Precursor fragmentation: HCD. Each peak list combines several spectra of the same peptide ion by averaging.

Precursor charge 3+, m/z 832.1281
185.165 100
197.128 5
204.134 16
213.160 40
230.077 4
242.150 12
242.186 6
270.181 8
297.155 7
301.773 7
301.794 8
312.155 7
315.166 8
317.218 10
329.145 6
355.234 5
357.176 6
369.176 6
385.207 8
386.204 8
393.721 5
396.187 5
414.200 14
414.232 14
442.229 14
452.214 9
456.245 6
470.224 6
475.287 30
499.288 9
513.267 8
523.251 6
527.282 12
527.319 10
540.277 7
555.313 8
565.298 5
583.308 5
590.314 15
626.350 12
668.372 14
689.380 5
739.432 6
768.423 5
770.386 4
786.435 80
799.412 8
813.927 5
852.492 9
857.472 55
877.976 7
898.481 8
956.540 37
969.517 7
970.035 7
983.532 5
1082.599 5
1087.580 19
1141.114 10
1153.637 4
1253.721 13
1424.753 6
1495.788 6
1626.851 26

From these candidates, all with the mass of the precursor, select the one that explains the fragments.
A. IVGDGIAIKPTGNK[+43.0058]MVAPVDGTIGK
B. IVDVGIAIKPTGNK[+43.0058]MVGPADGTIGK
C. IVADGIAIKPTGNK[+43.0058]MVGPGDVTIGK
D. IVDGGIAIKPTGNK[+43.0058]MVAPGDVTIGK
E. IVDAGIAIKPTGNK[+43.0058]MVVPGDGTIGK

Choice A, IVGDGIAIKPTGNK[+43.0058]MVAPVDGTIGK. The b and y ions that match come to 17 for A, 8 for B, 7 for C, 14 for D and 6 for E.

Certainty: 90%
Lower-ranked matches: IVGDGIAIK[+43.0058]PTGNKMVAPVDGTIGK, 10%
Peaks accounted for (top candidate): 185.17 a2 | 197.13 internal PV | 204.13 y2 | 213.16 b2 | 230.08 internal GDG | 242.15 internal GIA | 242.19 a3 | 270.18 b3 | 312.16 internal PVD | 317.22 y3 | 329.15 internal VGDG | 355.23 internal GIAI | 357.18 internal DGIA | 369.18 internal PVDG | 385.21 b4 | 393.72 y8²⁺ | 414.23 a5 | 442.23 b5 | 470.22 internal PVDGT | 475.29 y5 | 527.32 a6 | 555.31 b6 | 583.31 internal PVDGTI | 590.31 y6 | 626.35 b7 | 689.38 y7 | 739.43 b8 | 768.42 y8-H2O | 786.44 y8 | 857.47 y9 | 956.54 y10 | 1087.58 y11